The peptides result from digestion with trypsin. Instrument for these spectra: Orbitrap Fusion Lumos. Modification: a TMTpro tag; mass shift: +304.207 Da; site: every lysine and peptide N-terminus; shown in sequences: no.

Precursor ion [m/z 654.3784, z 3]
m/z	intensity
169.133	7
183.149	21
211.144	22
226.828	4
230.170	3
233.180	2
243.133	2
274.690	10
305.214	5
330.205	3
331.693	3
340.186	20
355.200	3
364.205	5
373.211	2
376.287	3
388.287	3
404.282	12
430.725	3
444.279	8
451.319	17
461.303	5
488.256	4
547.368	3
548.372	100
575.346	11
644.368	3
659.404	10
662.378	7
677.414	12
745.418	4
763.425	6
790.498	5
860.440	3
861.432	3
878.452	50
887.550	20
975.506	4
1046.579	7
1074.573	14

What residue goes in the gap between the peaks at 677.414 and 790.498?
Delta = 113.084; match: leucine or isoleucine (L/I) (residue mass 113.084).

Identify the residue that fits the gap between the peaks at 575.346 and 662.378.
The observed gap, 87.032, agrees with the residue mass of serine (S), 87.032.

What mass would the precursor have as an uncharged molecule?
1960.113 Da, found by subtracting 1.00728 from the m/z and multiplying the difference by 3.

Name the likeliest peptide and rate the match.
  VGNSTDPVPLEPK 0.99

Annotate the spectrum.
183.149 is int PL-CO, 211.144 is int PL, 243.133 is int LE, 274.690 is y2^2+, 305.214 is whole tag, 330.205 is y3-H2O^2+, 340.186 is int PLE, 376.287 is a1, 404.282 is b1, 444.279 is y5^2+, 451.319 is y1, 461.303 is b2, 548.372 is y2, 575.346 is b3, 644.368 is b4-H2O, 659.404 is y3-H2O, 662.378 is b4, 677.414 is y3, 745.418 is b5-H2O, 763.425 is b5, 790.498 is y4, 860.440 is b6-H2O, 861.432 is b6-NH3, 878.452 is b6, 887.550 is y5, 975.506 is b7, 1046.579 is a8, 1074.573 is b8

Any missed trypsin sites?
None.